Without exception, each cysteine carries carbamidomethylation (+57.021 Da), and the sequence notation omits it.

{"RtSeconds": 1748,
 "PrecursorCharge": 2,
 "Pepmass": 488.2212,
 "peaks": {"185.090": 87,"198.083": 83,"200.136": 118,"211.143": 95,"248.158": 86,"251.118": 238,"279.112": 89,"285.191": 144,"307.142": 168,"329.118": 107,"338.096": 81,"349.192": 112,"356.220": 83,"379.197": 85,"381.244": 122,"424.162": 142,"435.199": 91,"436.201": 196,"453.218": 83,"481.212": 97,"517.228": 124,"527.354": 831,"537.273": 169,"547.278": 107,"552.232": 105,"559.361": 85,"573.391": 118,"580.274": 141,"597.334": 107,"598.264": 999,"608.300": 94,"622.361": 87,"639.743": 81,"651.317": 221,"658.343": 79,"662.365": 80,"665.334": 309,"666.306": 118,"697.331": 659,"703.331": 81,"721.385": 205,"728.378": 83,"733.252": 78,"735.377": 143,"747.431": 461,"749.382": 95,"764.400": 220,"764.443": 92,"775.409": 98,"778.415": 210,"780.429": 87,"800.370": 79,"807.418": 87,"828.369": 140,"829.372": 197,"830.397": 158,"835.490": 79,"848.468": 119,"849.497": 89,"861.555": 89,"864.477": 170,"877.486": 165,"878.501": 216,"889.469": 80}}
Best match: FMVYGACK
Certainty: 99%
Modifications: only the fixed ones; Error: -7.7 ppm; Matched intensity: 23%; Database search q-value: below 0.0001; From protein: Protein mono-ADP-ribosyltransferase PARP12 (PARP12, Q9H0J9); Organism: Homo sapiens; Precursor neutral mass: 974.428 Da
Interpreted peaks: y(2) = 307.14 | y(4) = 435.20 | y(6) = 697.33 | y(7) = 828.37 | b(2) = 279.11 | b(5) = 598.26 | a(2) = 251.12

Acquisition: Sample source (organism): Homo sapiens. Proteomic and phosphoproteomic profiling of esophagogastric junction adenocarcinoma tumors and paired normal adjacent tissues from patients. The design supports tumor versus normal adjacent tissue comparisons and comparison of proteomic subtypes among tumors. Experimental condition: material: esophagogastric junction tissue. Enzymatic digestion was performed using trypsin. Data acquired on autoflex.